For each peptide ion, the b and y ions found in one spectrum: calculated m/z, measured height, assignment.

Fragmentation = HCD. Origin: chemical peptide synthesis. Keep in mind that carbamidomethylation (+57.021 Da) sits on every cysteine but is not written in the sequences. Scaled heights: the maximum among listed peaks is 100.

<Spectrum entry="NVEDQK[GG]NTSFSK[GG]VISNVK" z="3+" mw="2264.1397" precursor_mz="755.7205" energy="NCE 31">
<masses>147.113 214.119 246.181 343.161 360.224 447.256 494.793 560.340 568.327 611.843 659.409 662.367 719.388 840.457 901.547 904.487 962.000 988.579 1026.521 1135.647 1222.679 1323.727 1437.770</masses>
<heights>29 92 16 28 25 100 22 88 21 11 83 10 7 19 31 13 41 57 96 30 23 15 13</heights>
<label>"y1" "b2" "y2" "b3" "y3" "y4" "y8^2" "y5" "y9^2" "y10^2" "y6" "y11^2" "y12^2" "y13^2" "y7" "y14^2" "y15^2" "y8" "y16^2" "y9" "y10" "y11" "y12"</label>
</Spectrum>

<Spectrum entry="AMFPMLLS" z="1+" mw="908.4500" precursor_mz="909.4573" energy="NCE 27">
<masses>203.085 332.218 350.153 447.206 560.311 578.247 691.331 707.380 804.415</masses>
<heights>14 8 14 15 100 24 56 34 27</heights>
<label>"b2" "y3" "b3" "b4" "y5" "b5" "b6" "y6" "b7"</label>
</Spectrum>

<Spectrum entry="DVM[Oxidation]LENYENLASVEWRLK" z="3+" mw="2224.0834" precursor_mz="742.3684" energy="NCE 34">
<masses>147.113 215.103 260.197 362.138 415.748 416.298 459.264 475.222 494.782 551.324 602.377 604.265 608.346 672.867 718.308 731.420 754.399 811.420 830.488 875.942 917.520 932.484 988.557 1006.001 1101.641 1215.684 1344.727 1621.833</masses>
<heights>14 46 8 83 3 12 9 9 9 4 58 8 5 9 4 55 17 19 27 26 100 21 96 6 23 35 23 6</heights>
<label>"y1" "b2" "y2" "b3" "y6^2" "y3" "y7^2" "b4" "y8^2" "y9^2" "y4" "b5" "y10^2" "y11^2" "b6" "y5" "y12^2" "y13^2" "y6" "y14^2" "y7" "y15^2" "y8" "y16^2" "y9" "y10" "y11" "y13"</label>
</Spectrum>

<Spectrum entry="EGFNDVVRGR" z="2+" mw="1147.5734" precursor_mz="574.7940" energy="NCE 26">
<masses>175.119 187.071 232.140 293.693 351.206 481.762 487.310 510.273 563.210 586.378 701.405 815.448 917.448 974.469</masses>
<heights>7 2 10 48 2 8 2 100 15 25 2 2 4 6</heights>
<label>"y1" "b2" "y2" "y5^2" "y6^2" "y8^2" "y4" "y9^2" "b5" "y5" "y6" "y7" "b8" "b9"</label>
</Spectrum>

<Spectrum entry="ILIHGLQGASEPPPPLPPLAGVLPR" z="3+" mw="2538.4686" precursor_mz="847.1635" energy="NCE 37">
<masses>175.119 227.175 272.172 411.763 460.290 477.318 534.340 541.346 612.383 613.885 647.424 662.411 710.937 775.482 822.520 832.504 903.541 919.572 990.573 1032.656 1119.616 1129.709 1216.668 1226.762 1323.815 1420.867</masses>
<heights>14 15 5 6 63 10 18 5 14 73 17 30 15 21 26 12 21 100 10 14 22 63 4 71 15 4</heights>
<label>"y1" "b2" "y2" "y8^2" "y9^2" "b4" "b5" "y5" "y6" "y12^2" "b6" "y13^2" "y14^2" "b7" "y8" "b8" "b9" "y9" "b10" "y10" "b11" "y11" "b12" "y12" "y13" "y14"</label>
</Spectrum>

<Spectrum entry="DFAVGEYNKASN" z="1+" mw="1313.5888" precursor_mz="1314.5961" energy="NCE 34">
<masses>133.061 220.093 263.103 291.130 334.140 419.225 433.208 490.230 533.268 619.272 696.331 782.336 825.374 882.395 896.378 981.464 1024.473 1052.501 1095.510 1182.543 1199.569</masses>
<heights>1 2 42 1 100 47 23 17 30 33 19 12 4 15 3 6 4 3 29 8 2</heights>
<label>"y1" "y2" "b2" "y3" "b3" "y4" "b4" "b5" "y5" "b6" "y6" "b7" "y7" "y8" "b8" "y9" "b9" "y10" "b10" "b11" "y11"</label>
</Spectrum>

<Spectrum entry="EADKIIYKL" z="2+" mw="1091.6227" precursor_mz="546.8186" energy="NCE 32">
<masses>132.102 201.087 260.197 316.114 389.265 423.260 444.209 446.779 481.271 482.297 536.344 557.293 649.428 670.377 777.523 833.440 892.550 961.535 963.587</masses>
<heights>26 12 100 6 8 47 27 10 57 15 32 53 19 44 10 24 17 8 4</heights>
<label>"y1" "b2" "y2" "b3" "y6^2" "y3" "b4" "y7^2" "b8^2" "y8^2" "y4" "b5" "y5" "b6" "y6" "b7" "y7" "b8" "y8"</label>
</Spectrum>

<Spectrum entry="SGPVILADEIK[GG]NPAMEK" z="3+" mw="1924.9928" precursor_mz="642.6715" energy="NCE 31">
<masses>145.061 147.113 242.114 276.155 341.182 407.196 454.266 466.237 478.233 522.779 567.350 575.286 587.300 638.387 644.814 680.332 689.329 736.874 760.409 793.416 842.951 882.457 891.477 931.467 1044.551 1173.593 1288.620 1359.657 1472.741</masses>
<heights>15 27 29 19 33 25 21 22 9 17 6 100 5 3 10 40 86 45 16 43 12 8 6 61 16 8 15 13 3</heights>
<label>"b2" "y1" "b3" "y2" "b4" "y3" "b5" "y7^2" "y4" "y8^2" "b6" "y5" "y9^2" "b7" "y10^2" "y11^2" "y6" "y12^2" "b14^2" "y13^2" "y14^2" "b9" "y15^2" "y7" "y8" "y9" "y10" "y11" "y12"</label>
</Spectrum>

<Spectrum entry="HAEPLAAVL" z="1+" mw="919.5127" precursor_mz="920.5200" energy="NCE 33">
<masses>209.103 231.170 338.146 373.245 435.199 548.283 583.381 619.320 690.357 712.424 789.425</masses>
<heights>88 4 100 3 9 32 30 48 66 4 40</heights>
<label>"b2" "y2" "b3" "y4" "b4" "b5" "y6" "b6" "b7" "y7" "b8"</label>
</Spectrum>

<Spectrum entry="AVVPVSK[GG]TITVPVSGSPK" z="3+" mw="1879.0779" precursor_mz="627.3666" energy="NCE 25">
<masses>171.113 244.166 270.181 336.190 385.724 388.219 475.251 555.830 574.320 671.372 707.899 757.433 770.441 805.959 855.493 871.488 896.520 984.572 1009.604 1085.620 1110.652 1209.720</masses>
<heights>30 2 18 31 2 1 5 2 2 75 5 2 6 100 17 15 2 3 1 3 2 2</heights>
<label>"b2" "y2" "b3" "y7^2" "y8^2" "y4" "y5" "b10^2" "y6" "y7" "y13^2" "y14^2" "y8" "y15^2" "y16^2" "y9" "b8" "y10" "b9" "y11" "b10" "b11"</label>
</Spectrum>

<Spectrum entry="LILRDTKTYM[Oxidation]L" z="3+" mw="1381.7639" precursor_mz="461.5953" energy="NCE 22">
<masses>132.102 227.175 279.137 522.263 552.824 578.805 611.388 626.342 635.347</masses>
<heights>9 15 2 3 4 100 6 26 55</heights>
<label>"y1" "b2" "y2" "y8^2" "b9^2" "y9^2" "b5" "b10^2" "y10^2"</label>
</Spectrum>

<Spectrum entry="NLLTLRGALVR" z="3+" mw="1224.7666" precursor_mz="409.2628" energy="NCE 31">
<masses>175.119 228.134 274.187 336.219 341.218 387.271 392.761 443.285 499.827 515.330 556.369 711.451</masses>
<heights>10 5 2 3 2 2 10 56 100 5 13 1</heights>
<label>"y1" "b2" "y2" "y6^2" "b3" "y3" "y7^2" "y8^2" "y9^2" "y5" "y10^2" "b6"</label>
</Spectrum>

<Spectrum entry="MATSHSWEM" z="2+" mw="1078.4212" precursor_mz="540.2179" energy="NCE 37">
<masses>150.058 203.085 279.101 304.133 308.131 391.165 465.180 528.224 615.255 689.271 776.303 801.335 877.351 930.377 948.388</masses>
<heights>100 30 5 4 17 2 3 14 26 13 6 14 11 12 11</heights>
<label>"y1" "b2" "y2" "b3" "b6^2" "b4" "y3" "b5" "b6" "y5" "y6" "b7" "y7" "b8" "y8"</label>
</Spectrum>

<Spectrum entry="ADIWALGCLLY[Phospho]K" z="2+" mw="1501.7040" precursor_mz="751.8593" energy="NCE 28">
<masses>147.113 300.155 390.142 486.235 503.227 557.272 602.285 616.311 670.356 776.341 833.363 946.447 1017.484 1203.563</masses>
<heights>6 18 36 30 15 24 13 5 12 14 100 65 88 37</heights>
<label>"y1" "b3" "y2" "b4" "y3" "b5" "y9^2" "y4" "b6" "y5" "y6" "y7" "y8" "y9"</label>
</Spectrum>